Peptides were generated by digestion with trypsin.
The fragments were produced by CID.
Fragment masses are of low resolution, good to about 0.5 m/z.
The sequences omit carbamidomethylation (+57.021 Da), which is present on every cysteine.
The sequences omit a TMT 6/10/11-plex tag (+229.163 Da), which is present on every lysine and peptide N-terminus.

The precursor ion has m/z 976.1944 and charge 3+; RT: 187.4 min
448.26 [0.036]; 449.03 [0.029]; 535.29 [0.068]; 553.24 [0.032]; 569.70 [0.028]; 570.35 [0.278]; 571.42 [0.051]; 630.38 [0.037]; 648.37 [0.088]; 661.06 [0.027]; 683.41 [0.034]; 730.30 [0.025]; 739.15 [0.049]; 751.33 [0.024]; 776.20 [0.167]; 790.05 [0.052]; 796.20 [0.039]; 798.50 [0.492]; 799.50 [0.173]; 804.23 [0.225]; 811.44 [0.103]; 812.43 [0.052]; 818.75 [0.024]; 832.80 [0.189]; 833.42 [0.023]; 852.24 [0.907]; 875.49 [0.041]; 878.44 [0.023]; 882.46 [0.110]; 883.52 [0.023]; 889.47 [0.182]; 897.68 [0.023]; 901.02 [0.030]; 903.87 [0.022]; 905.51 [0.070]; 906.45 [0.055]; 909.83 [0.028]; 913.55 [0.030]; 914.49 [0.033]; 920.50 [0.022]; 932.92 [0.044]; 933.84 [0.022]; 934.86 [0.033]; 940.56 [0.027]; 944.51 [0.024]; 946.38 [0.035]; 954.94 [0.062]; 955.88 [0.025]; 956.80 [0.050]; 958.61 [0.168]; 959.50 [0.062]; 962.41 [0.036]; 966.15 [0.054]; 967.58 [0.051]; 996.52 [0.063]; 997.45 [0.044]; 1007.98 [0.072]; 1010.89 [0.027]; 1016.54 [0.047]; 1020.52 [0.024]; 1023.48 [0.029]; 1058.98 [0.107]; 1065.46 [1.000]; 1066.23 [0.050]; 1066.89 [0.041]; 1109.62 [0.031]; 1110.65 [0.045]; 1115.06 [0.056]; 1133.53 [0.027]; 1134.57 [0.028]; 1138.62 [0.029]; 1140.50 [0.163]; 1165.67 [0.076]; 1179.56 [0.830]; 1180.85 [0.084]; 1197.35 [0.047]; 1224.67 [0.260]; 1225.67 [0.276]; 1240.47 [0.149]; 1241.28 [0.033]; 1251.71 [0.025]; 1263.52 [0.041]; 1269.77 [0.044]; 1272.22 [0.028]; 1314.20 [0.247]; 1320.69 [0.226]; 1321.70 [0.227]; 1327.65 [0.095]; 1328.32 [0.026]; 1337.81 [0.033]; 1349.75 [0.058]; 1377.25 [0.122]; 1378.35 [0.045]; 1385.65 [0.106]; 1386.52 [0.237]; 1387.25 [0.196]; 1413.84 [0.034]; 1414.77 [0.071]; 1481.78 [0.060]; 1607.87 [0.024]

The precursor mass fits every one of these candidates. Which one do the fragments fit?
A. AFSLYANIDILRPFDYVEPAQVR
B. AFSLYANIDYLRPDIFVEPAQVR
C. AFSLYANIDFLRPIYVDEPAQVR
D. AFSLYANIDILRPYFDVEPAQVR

Option D. Count of matched b and y ions: 27 for A, 24 for B, 22 for C and 30 for D.

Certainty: 0.99
Identified fragments: 448.26 [b2], 535.29 [b3], 570.35 [y5], 571.42 [y5 isotope], 630.38 [b4-H2O], 648.37 [b4], 798.50 [y7], 799.50 [y7 isotope], 804.23 [b12++], 811.44 [b5], 812.43 [b5 isotope], 852.24 [y14++], 882.46 [b6], 883.52 [b6 isotope], 913.55 [y8], 966.15 [y16++], 996.52 [b7], 997.45 [b7 isotope], 1058.98 [y18++], 1065.46 [b16++], 1109.62 [b8], 1140.50 [y19++], 1179.56 [b18++], 1224.67 [b9], 1240.47 [y21++], 1320.69 [y11], 1321.70 [y11 isotope], 1327.65 [b21++], 1337.81 [b10]